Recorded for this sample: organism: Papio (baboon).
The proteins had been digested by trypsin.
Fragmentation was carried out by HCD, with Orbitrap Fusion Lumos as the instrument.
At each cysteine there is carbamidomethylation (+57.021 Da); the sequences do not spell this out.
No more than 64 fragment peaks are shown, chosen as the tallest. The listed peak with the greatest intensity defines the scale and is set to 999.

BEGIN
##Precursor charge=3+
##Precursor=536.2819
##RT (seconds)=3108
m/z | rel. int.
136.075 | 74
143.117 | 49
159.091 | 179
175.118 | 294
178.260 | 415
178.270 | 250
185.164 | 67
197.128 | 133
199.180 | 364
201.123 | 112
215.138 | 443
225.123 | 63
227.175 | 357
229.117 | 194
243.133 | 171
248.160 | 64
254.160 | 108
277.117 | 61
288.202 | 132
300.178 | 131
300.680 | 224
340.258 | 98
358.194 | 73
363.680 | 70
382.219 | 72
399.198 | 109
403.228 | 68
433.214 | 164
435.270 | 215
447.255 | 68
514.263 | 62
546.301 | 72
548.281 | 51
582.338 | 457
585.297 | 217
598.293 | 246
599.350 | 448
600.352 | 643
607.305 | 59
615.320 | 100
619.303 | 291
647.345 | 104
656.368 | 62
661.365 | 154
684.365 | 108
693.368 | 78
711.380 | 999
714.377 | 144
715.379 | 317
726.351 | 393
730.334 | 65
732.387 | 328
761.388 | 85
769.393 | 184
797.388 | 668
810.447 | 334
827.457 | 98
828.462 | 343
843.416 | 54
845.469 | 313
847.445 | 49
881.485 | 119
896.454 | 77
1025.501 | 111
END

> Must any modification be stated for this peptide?
No reportable modification.

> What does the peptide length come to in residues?
The peptide is 13 residues long.

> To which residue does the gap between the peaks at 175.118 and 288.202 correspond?
The two peaks differ by 113.084; this matches leucine or isoleucine (L/I), residue mass 113.084.

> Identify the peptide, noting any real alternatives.
- RPQTDQAVEFFIR	0.99

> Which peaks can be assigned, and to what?
y1 (175.118) | b2 (254.160) | y2 (288.202) | b6^2 (363.680) | b3 (382.219) | b7^2 (399.198) | y3 (435.270) | y4 (582.338) | b5 (598.293) | y5-H2O (693.368) | y5 (711.380) | b6 (726.351) | a7 (769.393) | b7 (797.388) | y6 (810.447) | y7 (881.485) | b8 (896.454) | b9 (1025.501)
Likely co-fragmented peptide: ERVEAVNMAEGIIHDTETK, 4+, precursor 536.27. Ions: y2 (248.160) | b4 (514.263) | b5 (585.297) | b6 (684.365) | y6 (730.334) | y7 (843.416)